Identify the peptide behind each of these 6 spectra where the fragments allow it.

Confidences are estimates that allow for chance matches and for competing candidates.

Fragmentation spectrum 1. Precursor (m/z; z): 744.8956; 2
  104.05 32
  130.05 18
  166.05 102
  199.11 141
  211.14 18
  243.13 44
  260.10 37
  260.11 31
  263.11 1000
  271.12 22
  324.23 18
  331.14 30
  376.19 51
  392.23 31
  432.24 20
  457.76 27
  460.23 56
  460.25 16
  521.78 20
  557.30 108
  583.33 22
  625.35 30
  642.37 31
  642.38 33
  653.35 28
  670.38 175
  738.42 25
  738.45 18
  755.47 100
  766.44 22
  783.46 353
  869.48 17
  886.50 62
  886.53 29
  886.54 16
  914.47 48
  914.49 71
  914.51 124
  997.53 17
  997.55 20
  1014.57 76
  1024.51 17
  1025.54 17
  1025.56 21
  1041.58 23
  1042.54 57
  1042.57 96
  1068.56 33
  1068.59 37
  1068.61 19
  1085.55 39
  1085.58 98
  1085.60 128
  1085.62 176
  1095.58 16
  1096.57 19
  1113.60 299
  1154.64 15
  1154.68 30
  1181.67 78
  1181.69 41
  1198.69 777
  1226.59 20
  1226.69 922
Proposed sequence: RMATPLLMQALPM[Oxidation]
Posterior probability: 99%
Identified fragments: 104.05 [M immonium], 166.05 [y(1)], 199.11 [y(2)-CH4SO], 211.14 [internal PL], 260.11 [internal MQ], 263.11 [y(2)], 271.12 [b(2)-NH3], 324.23 [internal PLL], 331.14 [internal MQA], 376.19 [y(3)], 392.23 [b(7)++], 432.24 [a(4)], 457.76 [b(8)++], 460.23 [b(4)], 521.78 [b(9)++], 557.30 [b(5)], 583.33 [internal PLLMQ], 642.38 [a(6)], 653.35 [b(6)-NH3], 670.38 [b(6)], 755.47 [a(7)], 766.44 [b(7)-NH3], 783.46 [b(7)], 886.50 [a(8)], 914.49 [b(8)], 1014.57 [a(9)], 1025.54 [b(9)-NH3], 1042.54 [b(9)], 1085.60 [a(10)], 1095.58 [b(10)-H2O], 1096.57 [b(10)-NH3], 1113.60 [b(10)], 1198.69 [a(11)], 1226.69 [b(11)]

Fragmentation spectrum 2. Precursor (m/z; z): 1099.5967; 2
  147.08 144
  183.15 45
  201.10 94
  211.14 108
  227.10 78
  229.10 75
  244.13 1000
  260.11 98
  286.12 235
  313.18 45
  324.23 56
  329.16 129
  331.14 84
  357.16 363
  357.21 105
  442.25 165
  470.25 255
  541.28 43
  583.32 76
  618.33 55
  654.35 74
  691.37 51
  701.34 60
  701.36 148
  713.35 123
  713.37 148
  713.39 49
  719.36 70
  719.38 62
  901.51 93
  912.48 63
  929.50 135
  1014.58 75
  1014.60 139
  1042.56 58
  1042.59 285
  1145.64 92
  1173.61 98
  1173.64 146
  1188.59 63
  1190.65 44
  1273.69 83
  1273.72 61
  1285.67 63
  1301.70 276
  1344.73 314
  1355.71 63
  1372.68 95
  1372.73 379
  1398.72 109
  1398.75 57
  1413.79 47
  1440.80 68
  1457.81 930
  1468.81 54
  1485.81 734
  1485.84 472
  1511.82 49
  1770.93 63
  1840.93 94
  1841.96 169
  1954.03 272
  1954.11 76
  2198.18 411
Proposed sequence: KMRMATPLLMQALPMGALPQ
Posterior probability: 99%
Identified fragments: 147.08 [y(1)], 183.15 [internal PL-CO], 211.14 [internal PL], 227.10 [y(2)-NH3], 244.13 [y(2)], 260.11 [internal MQ], 286.12 [internal PMG], 313.18 [internal QAL], 324.23 [internal PLL], 331.14 [internal MQA], 357.16 [internal PMGA], 357.21 [y(3)], 470.25 [internal PMGAL], 583.32 [internal PLLMQ], 618.33 [b(5)], 691.37 [a(6)], 701.36 [b(6)-H2O], 713.37 [y(7)], 719.36 [b(6)], 901.51 [a(8)], 912.48 [b(8)-NH3], 929.50 [b(8)], 1014.60 [a(9)], 1042.59 [b(9)], 1145.64 [a(10)], 1173.64 [b(10)], 1273.69 [a(11)], 1301.70 [b(11)], 1344.73 [a(12)], 1355.71 [b(12)-NH3], 1372.73 [b(12)], 1457.81 [a(13)], 1468.81 [b(13)-NH3], 1485.81 [b(13)], 1770.93 [b(16)], 1841.96 [b(17)], 2198.18 [precursor]

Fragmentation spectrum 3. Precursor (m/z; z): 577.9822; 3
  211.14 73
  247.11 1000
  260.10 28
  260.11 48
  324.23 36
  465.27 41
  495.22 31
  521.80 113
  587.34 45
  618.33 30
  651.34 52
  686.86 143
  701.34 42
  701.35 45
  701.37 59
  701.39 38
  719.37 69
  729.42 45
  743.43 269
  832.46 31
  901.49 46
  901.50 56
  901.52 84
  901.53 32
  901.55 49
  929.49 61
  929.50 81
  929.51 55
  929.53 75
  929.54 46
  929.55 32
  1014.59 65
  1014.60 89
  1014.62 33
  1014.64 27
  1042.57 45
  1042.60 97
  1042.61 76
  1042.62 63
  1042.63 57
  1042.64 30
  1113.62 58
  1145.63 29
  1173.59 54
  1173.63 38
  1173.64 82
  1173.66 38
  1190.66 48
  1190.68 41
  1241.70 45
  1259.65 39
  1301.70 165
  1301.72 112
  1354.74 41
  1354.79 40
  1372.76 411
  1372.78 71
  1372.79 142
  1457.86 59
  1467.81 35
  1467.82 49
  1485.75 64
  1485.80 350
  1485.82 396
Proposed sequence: KMRMATPLLMQALPM
Posterior probability: 99%
Identified fragments: 247.11 [y(2)], 260.11 [internal MQ], 324.23 [internal PLL], 465.27 [b(8)++], 521.80 [b(9)++], 587.34 [b(10)++], 618.33 [b(5)], 651.34 [b(11)++], 686.86 [b(12)++], 701.35 [b(6)-H2O], 719.37 [b(6)], 743.43 [b(13)++], 901.52 [a(8)], 929.50 [b(8)], 1014.60 [a(9)], 1042.60 [b(9)], 1145.63 [a(10)], 1173.63 [b(10)], 1301.70 [b(11)], 1354.74 [b(12)-H2O], 1372.76 [b(12)], 1467.81 [b(13)-H2O], 1485.82 [b(13)]

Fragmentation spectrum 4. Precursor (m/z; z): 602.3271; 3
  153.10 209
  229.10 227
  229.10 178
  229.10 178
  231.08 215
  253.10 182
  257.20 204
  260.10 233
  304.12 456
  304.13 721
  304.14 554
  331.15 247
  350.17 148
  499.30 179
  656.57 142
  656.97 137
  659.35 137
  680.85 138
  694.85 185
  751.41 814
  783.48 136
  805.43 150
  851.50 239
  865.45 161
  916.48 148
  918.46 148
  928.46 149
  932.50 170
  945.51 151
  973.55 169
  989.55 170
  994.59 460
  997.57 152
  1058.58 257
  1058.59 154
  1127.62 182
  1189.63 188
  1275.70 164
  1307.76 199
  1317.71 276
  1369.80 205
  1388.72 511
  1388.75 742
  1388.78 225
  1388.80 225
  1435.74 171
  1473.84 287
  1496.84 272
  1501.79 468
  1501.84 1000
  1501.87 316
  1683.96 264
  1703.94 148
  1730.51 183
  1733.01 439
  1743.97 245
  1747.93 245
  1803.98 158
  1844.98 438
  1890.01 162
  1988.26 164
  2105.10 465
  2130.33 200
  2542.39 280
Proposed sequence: KM[Oxidation]RMATPLLMQALPMG
Posterior probability: 50%
Not ruled out: KMRM[Oxidation]ATPLLMQALPMG (confidence 45%)
Identified fragments for the first candidate: 304.13 [y(3)], 304.14 [internal MAT], 659.35 [b(11)++], 694.85 [b(12)++], 751.41 [b(13)++], 865.45 [b(15)++], 928.46 [b(8)-NH3], 945.51 [b(8)], 973.55 [y(9)], 994.59 [b(9)-CH4SO], 1058.58 [b(9)], 1189.63 [b(10)], 1317.71 [b(11)], 1388.72 [b(12)], 1501.79 [b(13)]

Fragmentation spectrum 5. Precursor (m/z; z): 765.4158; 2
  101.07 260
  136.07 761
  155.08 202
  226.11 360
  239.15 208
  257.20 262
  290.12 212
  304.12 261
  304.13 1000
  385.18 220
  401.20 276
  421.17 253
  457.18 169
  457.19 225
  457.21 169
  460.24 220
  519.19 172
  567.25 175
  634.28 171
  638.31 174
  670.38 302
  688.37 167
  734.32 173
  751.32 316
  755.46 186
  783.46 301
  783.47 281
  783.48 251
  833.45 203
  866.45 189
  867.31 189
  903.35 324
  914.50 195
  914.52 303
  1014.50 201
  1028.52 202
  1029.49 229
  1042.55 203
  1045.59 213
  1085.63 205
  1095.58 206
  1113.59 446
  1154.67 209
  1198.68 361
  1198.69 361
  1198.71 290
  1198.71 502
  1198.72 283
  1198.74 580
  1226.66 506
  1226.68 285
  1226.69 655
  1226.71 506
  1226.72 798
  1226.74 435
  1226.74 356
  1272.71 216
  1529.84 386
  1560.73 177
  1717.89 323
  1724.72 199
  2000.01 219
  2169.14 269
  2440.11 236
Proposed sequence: RMATPLLMQALPMG
Posterior probability: 99%
Identified fragments: 304.13 [y(3)], 460.24 [b(4)], 670.38 [b(6)], 755.46 [a(7)], 783.46 [b(7)], 914.50 [b(8)], 1042.55 [b(9)], 1095.58 [b(10)-H2O], 1113.59 [b(10)], 1198.69 [a(11)], 1226.68 [b(11)]

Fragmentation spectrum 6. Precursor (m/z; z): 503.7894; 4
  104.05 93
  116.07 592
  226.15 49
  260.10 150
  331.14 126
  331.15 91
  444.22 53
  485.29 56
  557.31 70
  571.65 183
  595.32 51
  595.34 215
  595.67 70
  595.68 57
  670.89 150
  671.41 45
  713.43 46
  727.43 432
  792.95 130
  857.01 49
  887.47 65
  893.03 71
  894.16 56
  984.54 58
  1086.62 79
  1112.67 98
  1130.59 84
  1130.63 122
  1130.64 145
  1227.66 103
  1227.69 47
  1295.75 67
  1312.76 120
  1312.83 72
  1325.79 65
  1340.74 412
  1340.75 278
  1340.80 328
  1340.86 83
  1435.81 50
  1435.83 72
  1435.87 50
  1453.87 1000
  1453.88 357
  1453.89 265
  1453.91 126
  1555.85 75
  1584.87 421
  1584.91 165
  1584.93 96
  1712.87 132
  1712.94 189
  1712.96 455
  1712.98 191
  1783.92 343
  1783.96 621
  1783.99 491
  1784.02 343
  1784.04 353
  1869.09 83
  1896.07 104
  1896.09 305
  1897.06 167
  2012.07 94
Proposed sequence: KPVSKMRMATPLLMQALP
Posterior probability: 99%
Identified fragments: 104.05 [M immonium], 116.07 [y(1)], 226.15 [b(2)], 260.10 [internal MQ], 331.15 [internal MQA], 485.29 [b(13)+++], 557.31 [b(10)-NH3++], 571.65 [b(15)+++], 595.32 [b(16)+++], 595.67 [b(16)+++ isotope], 670.89 [b(12)++], 671.41 [b(6)], 727.43 [b(13)++], 792.95 [b(14)++], 857.01 [b(15)++], 1130.63 [b(10)], 1227.66 [b(11)], 1312.76 [a(12)], 1340.75 [b(12)], 1435.83 [b(13)-H2O], 1453.87 [b(13)], 1584.87 [b(14)], 1712.94 [b(15)], 1783.96 [b(16)], 1869.09 [a(17)], 1897.06 [b(17)]

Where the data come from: Sample source (organism): Homo sapiens. No protease step here; the peptides were measured undigested. The instrument used was TripleTOF 5600.